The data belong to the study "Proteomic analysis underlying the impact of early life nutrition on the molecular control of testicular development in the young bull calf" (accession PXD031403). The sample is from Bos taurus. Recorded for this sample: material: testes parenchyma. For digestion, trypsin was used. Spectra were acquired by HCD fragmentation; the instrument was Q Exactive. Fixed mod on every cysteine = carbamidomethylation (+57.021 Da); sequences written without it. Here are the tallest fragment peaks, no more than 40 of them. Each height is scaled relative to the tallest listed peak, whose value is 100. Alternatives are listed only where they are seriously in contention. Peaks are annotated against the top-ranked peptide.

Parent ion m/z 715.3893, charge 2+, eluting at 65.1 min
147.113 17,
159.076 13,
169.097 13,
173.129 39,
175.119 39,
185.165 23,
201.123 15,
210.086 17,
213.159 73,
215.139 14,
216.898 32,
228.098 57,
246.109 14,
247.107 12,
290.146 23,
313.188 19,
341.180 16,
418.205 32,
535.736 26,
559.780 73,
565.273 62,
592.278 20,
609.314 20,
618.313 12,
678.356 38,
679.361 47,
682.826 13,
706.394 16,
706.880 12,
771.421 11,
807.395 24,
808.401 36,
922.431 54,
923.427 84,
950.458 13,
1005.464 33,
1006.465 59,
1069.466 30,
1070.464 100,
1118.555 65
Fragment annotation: 147.113 y1; 950.458 y9; 1118.555 y11; 559.780 y11²⁺; 609.314 y12²⁺; 213.159 b2; 679.361 b7-NH3; 185.165 a2; 706.880 precursor-NH3²⁺
Best candidate: LVVPASQ(deam)CGSLIGK - tentative